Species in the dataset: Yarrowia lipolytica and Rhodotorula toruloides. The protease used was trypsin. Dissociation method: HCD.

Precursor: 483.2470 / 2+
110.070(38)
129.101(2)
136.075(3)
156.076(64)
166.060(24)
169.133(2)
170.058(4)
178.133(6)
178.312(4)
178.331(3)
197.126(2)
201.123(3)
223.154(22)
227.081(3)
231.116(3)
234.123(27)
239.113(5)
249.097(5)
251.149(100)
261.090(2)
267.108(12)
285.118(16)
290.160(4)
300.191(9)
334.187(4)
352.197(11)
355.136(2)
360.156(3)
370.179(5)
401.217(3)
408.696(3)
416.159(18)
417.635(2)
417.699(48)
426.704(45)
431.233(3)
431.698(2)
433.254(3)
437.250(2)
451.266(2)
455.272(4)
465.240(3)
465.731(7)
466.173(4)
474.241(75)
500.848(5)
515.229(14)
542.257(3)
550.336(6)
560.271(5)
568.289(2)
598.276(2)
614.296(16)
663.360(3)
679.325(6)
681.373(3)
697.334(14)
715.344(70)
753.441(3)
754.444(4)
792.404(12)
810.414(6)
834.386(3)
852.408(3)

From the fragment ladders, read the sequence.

In neutral form, the 2+ precursor at m/z 483.2470 has a mass of 964.479 Da.

y ions in order from the C-terminus, measured from water plus a proton (19.018):
y1 156.076: +137.058 = H
y2 285.118: +129.042 = E
y3 416.159: +131.041 = M
y4 515.229: +99.070 = V
y5 614.296: +99.067 = V
y6 715.344: +101.048 = T
y7 852.408: +137.064 = H
From the final y ion to the whole peptide (MH+): 113.08 = L/I

b-ion series, N-terminus onward, starting at 1.007 (a proton):
b2 251.149: +250.142 = a gap (could be H + L/I, in either order)
b3 352.197: +101.048 = T
b4 451.266: +99.069 = V
b5 550.336: +99.070 = V
b6 681.373: +131.037 = M
b7 810.414: +129.041 = E
Gap from the last b ion to MH+ - H2O: 137.06 = H

The peptide LHTVVMEH is the match, with a theoretical mass of 964.480 Da. Telling L from I takes more than these masses.

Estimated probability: 0.99
Fragment matches:
  251.149 b2
  474.241 precursor-H2O++
  715.344 y6
  156.076 y1
  417.699 y7-H2O++
  426.704 y7++
  110.070 imm(H)
  223.154 a2
  416.159 y3
  285.118 y2
  614.296 y5
  515.229 y4
  697.334 y6-H2O
  267.108 y2-H2O
  792.404 b7-H2O
  352.197 b3
  300.191 internal TVV
  810.414 b7
  550.336 b5
  239.113 internal HT
  334.187 b3-H2O
  852.408 y7
  201.123 internal TV
  433.254 b4-H2O
  681.373 b6
  360.156 internal VME
  663.360 b6-H2O
  834.386 y7-H2O
  431.233 internal TVVM
  231.116 internal VM
  451.266 b4
  261.090 internal ME
  437.250 internal HTVV